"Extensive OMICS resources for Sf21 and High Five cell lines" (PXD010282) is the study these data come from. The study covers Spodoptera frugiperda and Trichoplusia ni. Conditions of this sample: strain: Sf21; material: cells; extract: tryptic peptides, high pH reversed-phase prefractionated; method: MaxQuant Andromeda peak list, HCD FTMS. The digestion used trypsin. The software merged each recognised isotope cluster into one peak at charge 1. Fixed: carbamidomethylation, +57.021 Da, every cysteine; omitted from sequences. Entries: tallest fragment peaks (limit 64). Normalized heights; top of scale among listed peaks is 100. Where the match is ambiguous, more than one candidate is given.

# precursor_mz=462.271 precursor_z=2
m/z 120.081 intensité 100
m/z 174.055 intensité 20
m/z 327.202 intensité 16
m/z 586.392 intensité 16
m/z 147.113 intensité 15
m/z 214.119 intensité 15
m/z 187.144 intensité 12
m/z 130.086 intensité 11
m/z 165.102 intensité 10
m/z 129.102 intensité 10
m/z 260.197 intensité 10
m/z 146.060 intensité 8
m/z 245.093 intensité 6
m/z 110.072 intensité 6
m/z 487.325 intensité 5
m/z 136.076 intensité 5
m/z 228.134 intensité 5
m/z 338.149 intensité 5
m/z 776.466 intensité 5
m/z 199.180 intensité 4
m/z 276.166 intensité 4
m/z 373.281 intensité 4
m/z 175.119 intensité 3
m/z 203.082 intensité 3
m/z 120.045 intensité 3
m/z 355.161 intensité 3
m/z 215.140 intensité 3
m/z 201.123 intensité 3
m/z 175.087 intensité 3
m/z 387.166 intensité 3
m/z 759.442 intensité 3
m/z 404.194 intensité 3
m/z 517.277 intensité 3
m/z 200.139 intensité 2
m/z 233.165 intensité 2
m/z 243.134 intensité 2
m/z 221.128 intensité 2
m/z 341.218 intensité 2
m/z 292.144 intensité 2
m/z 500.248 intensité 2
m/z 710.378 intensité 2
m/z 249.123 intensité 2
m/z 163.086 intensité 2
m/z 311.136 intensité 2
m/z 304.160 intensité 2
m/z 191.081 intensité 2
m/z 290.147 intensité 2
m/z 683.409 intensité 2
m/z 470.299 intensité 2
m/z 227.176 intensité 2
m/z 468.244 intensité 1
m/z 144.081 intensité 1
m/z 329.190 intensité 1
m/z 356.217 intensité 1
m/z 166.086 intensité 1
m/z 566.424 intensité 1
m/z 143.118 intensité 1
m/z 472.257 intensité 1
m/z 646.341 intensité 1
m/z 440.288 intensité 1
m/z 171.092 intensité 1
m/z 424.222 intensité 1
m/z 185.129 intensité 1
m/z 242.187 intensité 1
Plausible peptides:
#1 FW[Trp->Kynurenin]VNLIK (very likely)
Modified residues: oxidation to kynurenine on W2; Theoretical neutral mass: 922.5276 Da; Intensity explained: 64%; Residues whose order the peaks leave open: none
Peak labels:
m/z 120.081 intensité 100 (imm F)
m/z 174.055 intensité 20 (n/a)
m/z 327.202 intensité 16 (internal VNL)
m/z 586.392 intensité 16 (y5+)
m/z 147.113 intensité 15 (y1+)
m/z 214.119 intensité 15 (internal VN)
m/z 187.144 intensité 12 (n/a)
m/z 130.086 intensité 11 (y1-NH3+)
m/z 165.102 intensité 10 (n/a)
m/z 129.102 intensité 10 (y1-H2O+)
m/z 260.197 intensité 10 (y2+)
m/z 146.060 intensité 8 (n/a)
m/z 245.093 intensité 6 (n/a)
m/z 110.072 intensité 6 (n/a)
m/z 487.325 intensité 5 (y4+)
m/z 136.076 intensité 5 (n/a)
m/z 228.134 intensité 5 (internal NL)
m/z 338.149 intensité 5 (b2+)
m/z 776.466 intensité 5 (y6+)
m/z 199.180 intensité 4 (internal LI-CO)
m/z 276.166 intensité 4 (n/a)
m/z 373.281 intensité 4 (y3+)
m/z 175.119 intensité 3 (n/a)
m/z 203.082 intensité 3 (n/a)
m/z 120.045 intensité 3 (n/a)
m/z 355.161 intensité 3 (n/a)
m/z 215.140 intensité 3 (n/a)
m/z 201.123 intensité 3 (n/a)
m/z 175.087 intensité 3 (n/a)
m/z 387.166 intensité 3 (n/a)
m/z 759.442 intensité 3 (y6-NH3+)
m/z 404.194 intensité 3 (internal W[Trp->Kynurenin]VN)
m/z 517.277 intensité 3 (internal W[Trp->Kynurenin]VNL)
m/z 200.139 intensité 2 (internal NL-CO)
m/z 233.165 intensité 2 (n/a)
m/z 243.134 intensité 2 (n/a)
m/z 221.128 intensité 2 (n/a)
m/z 341.218 intensité 2 (internal NLI)
m/z 292.144 intensité 2 (n/a)
m/z 500.248 intensité 2 (n/a)
m/z 710.378 intensité 2 (n/a)
m/z 249.123 intensité 2 (n/a)
m/z 163.086 intensité 2 (n/a)
m/z 311.136 intensité 2 (n/a)
m/z 304.160 intensité 2 (n/a)
m/z 191.081 intensité 2 (n/a)
m/z 290.147 intensité 2 (internal W[Trp->Kynurenin]V)
m/z 683.409 intensité 2 (n/a)
m/z 470.299 intensité 2 (y4-NH3+)
m/z 227.176 intensité 2 (internal LI)
m/z 468.244 intensité 1 (n/a)
m/z 144.081 intensité 1 (n/a)
m/z 329.190 intensité 1 (n/a)
m/z 356.217 intensité 1 (n/a)
m/z 166.086 intensité 1 (n/a)
m/z 566.424 intensité 1 (n/a)
m/z 143.118 intensité 1 (n/a)
m/z 472.257 intensité 1 (n/a)
m/z 646.341 intensité 1 (b5-H2O+)
m/z 440.288 intensité 1 (internal VNLI)
m/z 171.092 intensité 1 (n/a)
m/z 424.222 intensité 1 (n/a)
m/z 185.129 intensité 1 (n/a)
m/z 242.187 intensité 1 (y2-H2O+)